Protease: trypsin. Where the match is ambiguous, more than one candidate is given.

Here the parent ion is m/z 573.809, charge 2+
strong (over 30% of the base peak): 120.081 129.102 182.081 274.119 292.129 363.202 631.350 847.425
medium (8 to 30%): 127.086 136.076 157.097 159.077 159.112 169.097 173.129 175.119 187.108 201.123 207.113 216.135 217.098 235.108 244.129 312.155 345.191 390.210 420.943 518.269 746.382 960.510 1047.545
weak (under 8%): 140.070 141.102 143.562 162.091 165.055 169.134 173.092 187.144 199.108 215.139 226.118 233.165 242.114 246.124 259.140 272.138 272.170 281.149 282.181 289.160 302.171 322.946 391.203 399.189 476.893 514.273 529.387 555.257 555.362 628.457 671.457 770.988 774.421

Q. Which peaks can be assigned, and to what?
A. 175.119 = y1+, 289.160 = y2+, 390.210 = y3+, 518.269 = y4+, 631.350 = y5+, 746.382 = y6+, 847.425 = y7+, 960.510 = y8+, 1047.545 = y9+, 187.108 = b2+, 272.138 = y2-NH3+, 169.097 = b2-H2O+, 282.181 = b3-H2O+, 159.112 = a2+, 302.171 = int. SIT

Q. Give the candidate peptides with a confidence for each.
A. VSITDLQTNR (secure)

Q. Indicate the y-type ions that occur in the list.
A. y1, y2, y3, y4, y5, y6, y7, y8 and y9.